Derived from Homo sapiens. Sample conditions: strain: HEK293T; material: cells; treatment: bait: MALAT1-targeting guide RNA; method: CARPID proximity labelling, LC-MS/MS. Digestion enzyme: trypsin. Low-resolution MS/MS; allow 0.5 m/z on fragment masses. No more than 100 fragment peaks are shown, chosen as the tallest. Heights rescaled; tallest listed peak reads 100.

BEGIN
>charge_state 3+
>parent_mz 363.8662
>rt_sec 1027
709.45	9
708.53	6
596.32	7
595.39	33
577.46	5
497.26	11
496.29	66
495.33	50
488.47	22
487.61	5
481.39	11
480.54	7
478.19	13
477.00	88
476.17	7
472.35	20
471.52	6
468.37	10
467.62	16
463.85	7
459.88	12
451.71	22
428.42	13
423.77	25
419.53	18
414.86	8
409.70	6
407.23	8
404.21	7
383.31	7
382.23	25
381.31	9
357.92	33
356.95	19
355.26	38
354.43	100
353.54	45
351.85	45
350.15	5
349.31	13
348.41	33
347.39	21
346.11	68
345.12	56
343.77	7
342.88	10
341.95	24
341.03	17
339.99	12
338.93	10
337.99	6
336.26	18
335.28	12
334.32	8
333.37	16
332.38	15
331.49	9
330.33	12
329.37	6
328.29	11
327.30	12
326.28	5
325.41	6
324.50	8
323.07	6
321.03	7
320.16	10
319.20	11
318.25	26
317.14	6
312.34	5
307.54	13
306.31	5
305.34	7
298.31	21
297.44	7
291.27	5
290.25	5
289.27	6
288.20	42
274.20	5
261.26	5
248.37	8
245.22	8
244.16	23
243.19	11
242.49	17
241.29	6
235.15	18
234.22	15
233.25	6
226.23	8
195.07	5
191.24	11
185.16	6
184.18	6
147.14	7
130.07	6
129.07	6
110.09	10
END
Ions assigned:
147.14 → y1
244.16 → y2
381.31 → y3
496.29 → y4
595.39 → y5
708.53 → y6
428.42 → y7++
477.00 → y8++
235.15 → b2
382.23 → b3
495.33 → b4
248.37 → b4++
709.45 → b6
423.77 → b7++
472.35 → b8++
226.23 → y2-H2O
357.92 → prec-H2O+++
110.09 → H immonium
383.31 → b3 13C
497.26 → y4 13C
596.32 → y5 13C
Peptide call: HPFIVN[+0.9840]HPK - near certain
Modified residues: deamidation on N6 | Calculated mass: 1088.5767 Da | Error: +0.1 ppm | Cleavages seen: 8 of 8 | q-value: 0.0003 | From protein: Double-stranded RNA-specific adenosine deaminase (ADAR, P55265) | Position in protein: 1097-1105 | Neutral mass: 1088.577 Da